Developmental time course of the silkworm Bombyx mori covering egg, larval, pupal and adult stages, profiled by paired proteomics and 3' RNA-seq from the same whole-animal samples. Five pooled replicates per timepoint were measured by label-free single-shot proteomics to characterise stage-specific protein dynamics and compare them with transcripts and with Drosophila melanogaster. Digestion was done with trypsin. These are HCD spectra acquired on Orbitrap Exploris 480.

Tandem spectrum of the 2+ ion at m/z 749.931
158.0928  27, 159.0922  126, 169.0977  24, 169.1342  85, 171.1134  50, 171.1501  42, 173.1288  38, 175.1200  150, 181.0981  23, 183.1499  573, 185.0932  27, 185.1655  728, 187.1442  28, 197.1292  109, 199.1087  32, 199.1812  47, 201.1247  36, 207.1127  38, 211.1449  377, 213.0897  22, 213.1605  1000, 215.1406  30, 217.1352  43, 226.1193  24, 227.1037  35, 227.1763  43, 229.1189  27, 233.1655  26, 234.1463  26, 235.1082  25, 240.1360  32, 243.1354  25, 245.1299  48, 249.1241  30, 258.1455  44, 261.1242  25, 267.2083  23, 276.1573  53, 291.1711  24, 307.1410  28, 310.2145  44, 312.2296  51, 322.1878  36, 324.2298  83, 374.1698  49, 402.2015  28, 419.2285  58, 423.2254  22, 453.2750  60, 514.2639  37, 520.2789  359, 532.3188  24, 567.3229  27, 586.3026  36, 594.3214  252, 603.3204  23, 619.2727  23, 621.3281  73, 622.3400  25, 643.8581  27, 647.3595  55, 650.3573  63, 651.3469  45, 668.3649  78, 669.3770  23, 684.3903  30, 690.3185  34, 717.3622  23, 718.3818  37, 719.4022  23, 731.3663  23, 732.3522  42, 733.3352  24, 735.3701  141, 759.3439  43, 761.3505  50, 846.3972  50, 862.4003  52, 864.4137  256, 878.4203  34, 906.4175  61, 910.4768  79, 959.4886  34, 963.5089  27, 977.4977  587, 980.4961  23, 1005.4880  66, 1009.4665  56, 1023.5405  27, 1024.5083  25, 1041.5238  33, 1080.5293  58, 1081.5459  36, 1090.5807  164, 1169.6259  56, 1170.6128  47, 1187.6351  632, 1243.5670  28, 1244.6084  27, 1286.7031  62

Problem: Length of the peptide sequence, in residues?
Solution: 13 residues in total.

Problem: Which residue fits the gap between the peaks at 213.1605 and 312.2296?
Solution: The step is 99.0691; valine (V) has residue mass 99.0684 and matches it.

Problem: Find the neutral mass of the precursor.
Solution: 1497.847 Da [(m/z − 1.00728) × 2].

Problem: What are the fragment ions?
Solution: 276.1573 is y2 +EK, 423.2254 is y3 +F, 520.2789 is y4 +P, 621.3281 is y5 +T, 735.3701 is y6 +N, 864.4137 is y7 +E, 977.4977 is y8 +I, 1090.5807 is y9 +I, 1187.6351 is y10 +P, 594.3214 is y10^2+, 1286.7031 is y11 +V, 643.8581 is y11^2+, 213.1605 is b2 +LV, 312.2296 is b3 +V, 258.1455 is y2-18, 603.3204 is y5-18, 717.3622 is y6-18, 846.3972 is y7-18, 959.4886 is y8-18, 1169.6259 is y10-18, 1170.6128 is y10-17, 684.3903 is y12-18^2+, 185.1655 is a2, 169.1342 is int(VP-28), 171.1134 is int(TP-28), 181.0981 is int(TP-18), 183.1499 is int(PI-28), 197.1292 is int(VP), 199.1087 is int(TP), 199.1812 is int(II-28), 211.1449 is int(PI), 215.1406 is int(IE-28), 217.1352 is int(PF-28), 227.1763 is int(II), 243.1354 is int(IE), 245.1299 is int(PF), 310.2145 is int(VPI), 324.2298 is int(PII), 374.1698 is int(PFE), 453.2750 is int(PIIE), 668.3649 is int(PIIENT)

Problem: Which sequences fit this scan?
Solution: {"LVVPIIENTPFEK": "99%"}

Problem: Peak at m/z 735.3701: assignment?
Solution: The identity of the m/z 735.3701 peak is y6: the last 6 residues (NTPFEK), charge 1+.

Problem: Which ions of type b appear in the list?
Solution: b2 and b3.

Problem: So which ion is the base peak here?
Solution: The m/z 213.1605 peak is b2, meaning the first 2 residues (LV), charge 1+.

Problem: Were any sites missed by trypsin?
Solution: There are none.